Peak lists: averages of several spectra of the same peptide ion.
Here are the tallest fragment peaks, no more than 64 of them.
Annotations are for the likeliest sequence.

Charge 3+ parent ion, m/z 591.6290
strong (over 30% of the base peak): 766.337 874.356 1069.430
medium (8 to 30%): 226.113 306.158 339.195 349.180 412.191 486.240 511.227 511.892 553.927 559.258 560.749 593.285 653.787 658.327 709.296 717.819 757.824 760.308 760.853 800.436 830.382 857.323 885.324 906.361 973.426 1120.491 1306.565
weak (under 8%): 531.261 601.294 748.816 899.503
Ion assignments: 349.180 is y3, 486.240 is y4, 760.308 is y6, 874.356 is y7, 973.426 is y8, 1120.491 is y9, 560.749 is y9++, 1306.565 is y10, 653.787 is y10++, 717.819 is y11++, 766.337 is y12++, 511.227 is y12+++, 830.382 is y13++, 553.927 is y13+++, 800.436 is b6, 899.503 is b7, 857.323 is y7-NH3, 709.296 is y11-NH3++, 757.824 is y12-NH3++, 226.113 is internal-PQ, 412.191 is internal-PQW, 559.258 is internal-PQWF, 658.327 is internal-PQWFV
Leading candidate: IKPQWFVNC(+57.02)NHMAK
Confidence: near certain
Other candidates: nothing close
Modifications: carbamidomethylation on C9
Molecular formula: C80H121N23O19S2
Theoretical neutral mass: 1771.8651 Da
Share of listed intensity explained: 75%
Cleavages seen: 10 of 13
Order taken from the database: C9-N10, M12-K14

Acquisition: The sample was obtained from Zea mays. How were the ions fragmented? By CID.